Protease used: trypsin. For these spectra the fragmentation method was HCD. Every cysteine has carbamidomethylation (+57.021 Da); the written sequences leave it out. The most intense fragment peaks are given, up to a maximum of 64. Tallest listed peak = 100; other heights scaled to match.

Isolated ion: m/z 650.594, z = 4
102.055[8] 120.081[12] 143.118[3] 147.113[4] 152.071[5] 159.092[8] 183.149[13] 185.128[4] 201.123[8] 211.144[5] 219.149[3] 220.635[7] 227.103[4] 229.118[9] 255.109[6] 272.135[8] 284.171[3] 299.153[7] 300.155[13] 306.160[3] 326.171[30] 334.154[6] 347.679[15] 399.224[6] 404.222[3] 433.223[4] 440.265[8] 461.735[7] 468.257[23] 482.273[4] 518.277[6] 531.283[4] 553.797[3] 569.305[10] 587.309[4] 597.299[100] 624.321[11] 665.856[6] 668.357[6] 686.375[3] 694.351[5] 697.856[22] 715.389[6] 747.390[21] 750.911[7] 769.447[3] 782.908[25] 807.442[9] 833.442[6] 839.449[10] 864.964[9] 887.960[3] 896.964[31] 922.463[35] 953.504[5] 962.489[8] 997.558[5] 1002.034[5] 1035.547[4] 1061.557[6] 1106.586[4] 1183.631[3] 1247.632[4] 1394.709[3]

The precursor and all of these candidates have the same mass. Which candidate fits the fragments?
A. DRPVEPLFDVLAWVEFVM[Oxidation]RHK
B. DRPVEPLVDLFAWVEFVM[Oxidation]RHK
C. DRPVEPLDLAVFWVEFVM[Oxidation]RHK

C = DRPVEPLDLAVFWVEFVM[Oxidation]RHK. Matched b and y ions per candidate: 23 for A, 23 for B and 33 for C.

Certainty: 99%
Ion assignments: {"597.299": "b5", "922.463": "b8", "896.964": "y14++", "326.171": "internal PVE", "782.908": "y12++", "468.257": "b4", "697.856": "y10++", "747.390": "y11++", "347.679": "b6++", "183.149": "internal PL-CO", "300.155": "internal DLA", "120.081": "imm. F", "624.321": "y9++", "839.449": "y13++", "569.305": "a5", "864.964": "y14-CH4SO++", "807.442": "b7", "229.118": "internal VE", "102.055": "imm. E", "962.489": "y7", "159.092": "imm. W", "272.135": "b2", "440.265": "a4", "201.123": "internal VE-CO", "299.153": "b5++", "750.911": "y12-CH4SO++", "461.735": "b8++", "665.856": "y10-CH4SO++", "518.277": "b9++", "1061.557": "y8", "715.389": "y11-CH4SO++", "833.442": "y6", "255.109": "b2-NH3", "668.357": "y16+++", "399.224": "internal DLAV", "334.154": "internal FW", "1002.034": "y16++", "953.504": "y15++", "211.144": "internal PL", "997.558": "y8-CH4SO", "694.351": "b6", "531.283": "y8++", "147.113": "y1", "482.273": "internal RPVE", "1247.632": "y9", "1106.586": "b10", "433.223": "internal VFW", "185.128": "internal LA", "587.309": "y4", "1035.547": "b9", "227.103": "internal EP", "1394.709": "y10", "769.447": "y6-CH4SO", "284.171": "y2", "404.222": "b7++", "686.375": "y5", "306.160": "internal FW-CO", "553.797": "b10++", "887.960": "y14-H2O++", "1183.631": "y9-CH4SO"}